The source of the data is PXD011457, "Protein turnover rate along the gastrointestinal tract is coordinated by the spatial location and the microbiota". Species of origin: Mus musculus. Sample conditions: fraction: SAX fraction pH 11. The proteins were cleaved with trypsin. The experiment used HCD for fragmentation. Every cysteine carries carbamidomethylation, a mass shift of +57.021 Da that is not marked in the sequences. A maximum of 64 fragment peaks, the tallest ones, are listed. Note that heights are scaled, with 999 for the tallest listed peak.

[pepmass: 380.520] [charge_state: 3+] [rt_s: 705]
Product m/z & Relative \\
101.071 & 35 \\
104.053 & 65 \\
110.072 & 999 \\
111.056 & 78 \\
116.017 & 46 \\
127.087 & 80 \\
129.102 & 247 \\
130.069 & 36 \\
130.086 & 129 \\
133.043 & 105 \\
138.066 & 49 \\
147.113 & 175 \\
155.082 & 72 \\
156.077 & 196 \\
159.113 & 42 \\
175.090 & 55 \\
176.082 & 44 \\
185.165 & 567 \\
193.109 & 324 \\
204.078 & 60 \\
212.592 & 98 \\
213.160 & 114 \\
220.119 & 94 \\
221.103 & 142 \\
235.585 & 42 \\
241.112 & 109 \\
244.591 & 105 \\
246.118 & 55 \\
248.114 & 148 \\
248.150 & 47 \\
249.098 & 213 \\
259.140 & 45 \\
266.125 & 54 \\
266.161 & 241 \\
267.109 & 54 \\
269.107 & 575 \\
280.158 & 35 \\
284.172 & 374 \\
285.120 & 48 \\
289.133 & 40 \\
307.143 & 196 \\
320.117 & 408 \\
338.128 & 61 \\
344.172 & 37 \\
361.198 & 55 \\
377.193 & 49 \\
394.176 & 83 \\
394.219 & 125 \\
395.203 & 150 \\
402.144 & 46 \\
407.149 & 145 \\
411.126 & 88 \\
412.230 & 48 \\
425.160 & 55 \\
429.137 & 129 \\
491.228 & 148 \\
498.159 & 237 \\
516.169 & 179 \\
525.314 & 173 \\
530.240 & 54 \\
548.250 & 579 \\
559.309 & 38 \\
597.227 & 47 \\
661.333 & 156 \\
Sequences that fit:
1) HMCSVLQHK (99%)
Explained intensity: 45%; Cleavages seen: 7 of 8; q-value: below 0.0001; Residues whose order the peaks leave open: H1-M2
Fragment matches:
147.113 y1
284.172 y2
412.230 y3
525.314 y4
269.107 b2
429.137 b3
516.169 b4
129.102 y1-H2O
130.086 y1-NH3
266.161 y2-H2O
394.219 y3-H2O
395.203 y3-NH3
411.126 b3-H2O
498.159 b4-H2O
597.227 b5-H2O
241.112 a2
101.071 immonium Q
104.053 immonium M
110.072 immonium H
133.043 immonium C(cam)
Probable second peptide in the scan: VLGPSCK, 2+, precursor 380.70. Ions: b2 213.160, y2 307.143, y3 394.176, y4 491.228, y5 548.250, y6 661.333